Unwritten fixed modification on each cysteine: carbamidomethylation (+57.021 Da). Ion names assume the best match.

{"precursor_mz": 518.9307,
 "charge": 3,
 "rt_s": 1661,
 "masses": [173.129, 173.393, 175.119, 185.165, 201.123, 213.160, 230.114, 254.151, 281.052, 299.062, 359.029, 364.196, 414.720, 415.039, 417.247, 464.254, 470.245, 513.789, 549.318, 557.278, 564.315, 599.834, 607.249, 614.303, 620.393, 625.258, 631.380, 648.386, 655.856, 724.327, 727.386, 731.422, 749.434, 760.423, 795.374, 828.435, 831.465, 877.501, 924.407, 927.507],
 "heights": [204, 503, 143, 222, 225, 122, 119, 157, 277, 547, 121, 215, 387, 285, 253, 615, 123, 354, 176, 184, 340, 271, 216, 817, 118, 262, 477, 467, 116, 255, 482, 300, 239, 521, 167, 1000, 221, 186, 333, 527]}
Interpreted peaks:
m/z 175.119: y1
m/z 417.247: y3
m/z 607.249: b5-H2O
m/z 625.258: b5
m/z 631.380: y5
m/z 724.327: b6
m/z 760.423: y6
m/z 795.374: b7
m/z 831.465: y7
m/z 924.407: b8
Interpretation: EEHTQVAELTIER [99%]
PTMs: none | Molecular formula: C65H107N19O25 | Monoisotopic mass: 1553.7686 Da | Precursor mass error: +1.1 ppm | Share of listed intensity explained: 23% | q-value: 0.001 | Organism: Ferrimicrobium acidiphilum | Observed mass: 1553.770 Da | Specificity: one end was not made by the enzyme | Stretches of unproven order: E1-Q5, L9-T10, I11-E12

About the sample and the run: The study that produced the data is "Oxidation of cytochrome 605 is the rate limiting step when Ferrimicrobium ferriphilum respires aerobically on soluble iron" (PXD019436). The biological source of the sample is Ferrimicrobium acidiphilum DSM 19497. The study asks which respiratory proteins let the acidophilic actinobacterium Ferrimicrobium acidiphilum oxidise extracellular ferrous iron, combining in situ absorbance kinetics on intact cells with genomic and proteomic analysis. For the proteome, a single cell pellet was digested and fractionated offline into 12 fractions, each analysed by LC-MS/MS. Cells lysed in 1% SDS with sonication, reduced with TCEP, alkylated with iodoacetamide, chloroform-methanol precipitated, trypsin digested, SepPak cleaned, basic reverse phase fractionated into 12 fractions; nano C18 LC on Orbitrap Fusion, DDA HCD. Experimental condition: run type: fraction series; strain: DSM 19497; material: cells; fraction: basic reverse phase fraction 03. Peptides were generated by digestion with trypsin. Acquired on Orbitrap Fusion with HCD.